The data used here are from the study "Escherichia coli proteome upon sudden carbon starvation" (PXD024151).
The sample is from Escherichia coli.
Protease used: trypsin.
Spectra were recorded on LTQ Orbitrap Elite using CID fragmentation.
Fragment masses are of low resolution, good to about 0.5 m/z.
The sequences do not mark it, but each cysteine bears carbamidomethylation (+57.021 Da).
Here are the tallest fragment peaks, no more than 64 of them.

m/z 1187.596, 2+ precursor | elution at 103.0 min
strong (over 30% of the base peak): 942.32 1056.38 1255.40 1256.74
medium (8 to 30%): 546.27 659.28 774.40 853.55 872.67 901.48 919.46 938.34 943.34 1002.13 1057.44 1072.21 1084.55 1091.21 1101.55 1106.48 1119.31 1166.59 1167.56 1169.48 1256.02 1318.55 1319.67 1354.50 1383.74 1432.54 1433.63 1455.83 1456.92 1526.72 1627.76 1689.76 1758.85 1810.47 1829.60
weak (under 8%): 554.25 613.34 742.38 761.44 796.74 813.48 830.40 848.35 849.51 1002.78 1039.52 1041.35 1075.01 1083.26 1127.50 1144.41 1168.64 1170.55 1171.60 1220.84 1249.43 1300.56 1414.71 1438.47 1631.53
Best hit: MVEAGQMTATVAQNPADIGATGLK
Confidence: 99%
Mods: none; Chemical formula: C99H168N28O35S2; Monoisotopic mass: 2373.1668 Da; Intensity explained: 63%; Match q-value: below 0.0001; From protein: D-allose-binding periplasmic protein (alsB, P39265); Residues: 258-281; Order taken from the database: M1-Q6, A12-Q13, P15-A16, G19-K24
Peak identities: 546.27 = y6 | 659.28 = y7 | 774.40 = y8 | 830.40 = b8-H2O | 848.35 = b8 | 901.48 = b9-H2O | 919.46 = b9 | 942.32 = y10 | 943.34 = y10 13C | 1039.52 = y11-NH3 | 1056.38 = y11 | 1057.44 = y11 13C | 1101.55 = b11-H2O | 1119.31 = b11 | 1166.59 = y12-H2O | 1167.56 = y12-NH3 | 1168.64 = y12-NH3 13C | 1255.40 = y13 | 1300.56 = b13-H2O | 1318.55 = b13 | 1319.67 = b13 13C | 1354.50 = y14 | 1414.71 = b14-H2O | 1432.54 = b14 | 1433.63 = b14 13C | 1455.83 = y15 | 1456.92 = y15 13C | 1526.72 = y16 | 1627.76 = y17 | 1758.85 = y18